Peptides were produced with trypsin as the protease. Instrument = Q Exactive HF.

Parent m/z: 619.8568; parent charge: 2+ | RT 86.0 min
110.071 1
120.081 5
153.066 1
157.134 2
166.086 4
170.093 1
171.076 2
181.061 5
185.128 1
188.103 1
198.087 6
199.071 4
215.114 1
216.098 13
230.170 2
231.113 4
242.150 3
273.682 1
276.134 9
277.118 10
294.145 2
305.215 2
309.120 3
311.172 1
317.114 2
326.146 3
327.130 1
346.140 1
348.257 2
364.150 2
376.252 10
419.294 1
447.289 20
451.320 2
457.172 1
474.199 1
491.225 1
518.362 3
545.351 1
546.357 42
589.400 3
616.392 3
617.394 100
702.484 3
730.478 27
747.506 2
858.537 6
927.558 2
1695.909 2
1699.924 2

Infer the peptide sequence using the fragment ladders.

Neutral precursor mass: 1237.699 Da, from m/z 619.8568 at charge 2+.

Start at 1.007 (a proton) and follow the b series from the N-terminus:
b1 376.252: +375.245 = A with the terminal +304.21
b2 447.289: +71.037 = A
b3 546.357: +99.068 = V
b4 617.394: +71.037 = A
b5 730.478: +113.084 = L/I
b6 858.537: +128.059 = Q
The last b ion falls 362.16 short of MH+ minus water, which corresponds to residues left unassigned

What the steps support is [+304.2071]-AAVALQ<gap 362.16>; they leave the rest open. L stands for leucine or isoleucine, which have the same mass.

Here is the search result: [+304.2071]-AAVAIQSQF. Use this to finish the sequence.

SQF accounts for the 362.16 gap (calc. 362.159).
Whole peptide: calculated 1237.699 Da, measured 1237.699.

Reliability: confident
Assignments: {"120.081": "imm(F)", "157.134": "int(AI-CO)", "166.086": "y1", "185.128": "int(AI)", "188.103": "int(QS-CO)", "198.087": "int(QS-H2O)", "216.098": "int(QS)", "242.150": "int(IQ)", "276.134": "y2-H2O", "277.118": "y2-NH3", "294.145": "y2", "305.215": "whole tag", "348.257": "a1", "364.150": "y3-NH3", "376.252": "b1", "419.294": "a2", "447.289": "b2", "491.225": "y4-H2O", "518.362": "a3", "546.357": "b3", "589.400": "a4", "617.394": "b4", "702.484": "a5", "730.478": "b5", "858.537": "b6", "927.558": "b7-H2O"}